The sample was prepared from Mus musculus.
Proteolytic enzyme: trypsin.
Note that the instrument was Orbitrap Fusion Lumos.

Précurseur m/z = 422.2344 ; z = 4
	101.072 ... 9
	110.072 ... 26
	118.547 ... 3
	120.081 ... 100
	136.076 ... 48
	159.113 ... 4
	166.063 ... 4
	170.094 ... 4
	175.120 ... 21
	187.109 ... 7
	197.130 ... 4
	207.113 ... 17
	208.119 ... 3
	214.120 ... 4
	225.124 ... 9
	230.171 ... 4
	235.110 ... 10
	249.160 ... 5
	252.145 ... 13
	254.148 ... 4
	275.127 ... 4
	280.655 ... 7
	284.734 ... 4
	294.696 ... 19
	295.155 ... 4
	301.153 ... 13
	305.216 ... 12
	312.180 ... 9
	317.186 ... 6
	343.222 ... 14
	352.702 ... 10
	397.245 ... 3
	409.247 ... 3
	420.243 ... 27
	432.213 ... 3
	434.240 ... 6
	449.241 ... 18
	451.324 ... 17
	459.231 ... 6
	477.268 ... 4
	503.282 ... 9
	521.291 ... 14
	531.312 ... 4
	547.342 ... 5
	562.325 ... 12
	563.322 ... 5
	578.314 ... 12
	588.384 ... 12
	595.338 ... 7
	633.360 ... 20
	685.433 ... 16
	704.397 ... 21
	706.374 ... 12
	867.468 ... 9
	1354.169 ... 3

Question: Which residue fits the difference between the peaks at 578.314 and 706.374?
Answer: Gap: 128.060 | Match: glutamine (Q) | Residue mass: 128.059

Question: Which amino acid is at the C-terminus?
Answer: Residue: arginine (R).

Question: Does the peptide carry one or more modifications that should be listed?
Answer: Yes, as follows: a TMTpro tag on the N-terminus.

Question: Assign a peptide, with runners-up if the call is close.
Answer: (+304.21)-DTGQLYAALHHR
Confidence: near certain

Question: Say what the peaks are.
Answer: y_1 at 175.120; y_2 at 312.180; y_3 at 449.241; y_3++ at 225.124; y_4 at 562.325; y_5 at 633.360; y_5++ at 317.186; y_6 at 704.397; y_6++ at 352.702; y_7 at 867.468; y_7++ at 434.240; b_1 at 420.243; b_2 at 521.291; b_3 at 578.314; b_4 at 706.374; y_2-NH3 at 295.155; y_3-NH3 at 432.213; b_2-H2O at 503.282; internal YA-CO at 207.113; internal YA at 235.110; internal HH at 275.127; imm Q at 101.072; imm H at 110.072; imm Y at 136.076; intact tag at 305.216